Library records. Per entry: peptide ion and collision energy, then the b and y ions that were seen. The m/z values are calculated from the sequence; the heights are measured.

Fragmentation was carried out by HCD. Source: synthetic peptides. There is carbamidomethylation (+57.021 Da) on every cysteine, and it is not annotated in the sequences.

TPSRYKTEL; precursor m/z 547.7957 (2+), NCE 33
132.102,32 [y1]
199.108,21 [b2]
261.145,20 [y2]
362.192,13 [y3]
417.727,46 [b7^2]
482.248,72 [b8^2]
497.272,90 [y8^2]
733.399,100 [b6]
896.484,62 [y7]
993.536,22 [y8]

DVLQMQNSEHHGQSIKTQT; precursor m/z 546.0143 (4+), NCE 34
120.066,88 [y1]
215.103,100 [b2]
248.124,13 [y2]
328.187,9 [b3]
349.172,15 [y3]
456.245,5 [b4]
477.267,25 [y4]
500.265,17 [y9^2]
568.794,12 [y10^2]
575.937,20 [y15^3]
590.351,5 [y5]
618.623,5 [y16^3]
633.315,6 [y11^2]
656.318,19 [y17^3]
676.831,16 [y12^2]
733.853,31 [y13^2]
797.882,13 [y14^2]
862.463,10 [y8]
863.402,44 [y15^2]
999.522,5 [y9]

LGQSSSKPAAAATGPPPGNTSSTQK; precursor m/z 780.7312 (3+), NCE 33
147.113,5 [y1]
171.113,4 [b2]
275.171,3 [y2]
299.171,11 [b3]
376.219,3 [y3]
386.203,6 [b4]
460.228,16 [y9^2]
463.251,5 [y4]
464.248,3 [b10^2]
473.235,3 [b5]
499.767,9 [b11^2]
508.754,66 [y10^2]
535.285,4 [b12^2]
550.283,5 [y5]
557.280,100 [y11^2]
560.267,3 [b6]
585.791,6 [y12^2]
614.320,3 [b14^2]
636.315,1 [y13^2]
651.331,6 [y6]
662.846,3 [b15^2]
688.362,8 [b7]
765.374,4 [y7]
785.415,1 [b8]
822.395,8 [y8]
856.452,3 [b9]
919.448,51 [y9]
927.489,6 [b10]
939.471,2 [b21^2]
998.527,13 [b11]
1016.501,74 [y10]
1021.511,1 [y22^2]
1069.564,7 [b12]
1097.540,1 [b24^2]
1113.553,41 [y11]
1170.575,17 [y12]
1227.633,17 [b14]
1271.623,4 [y13]
1342.660,1 [y14]

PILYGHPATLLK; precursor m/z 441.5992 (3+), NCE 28
147.113,39 [y1]
211.144,35 [b2]
260.197,7 [y2]
321.713,49 [y6^2]
324.228,8 [b3]
341.190,14 [b6^2]
373.281,3 [y3]
390.242,14 [y7^2]
418.753,18 [y8^2]
425.235,7 [b8^2]
474.329,7 [y4]
475.758,15 [b9^2]
500.285,42 [y9^2]
532.300,61 [b10^2]
544.313,8 [b5]
545.366,7 [y5]
556.827,100 [y10^2]
613.369,27 [y11^2]
642.419,69 [y6]
681.372,12 [b6]
836.499,20 [y8]
999.562,8 [y9]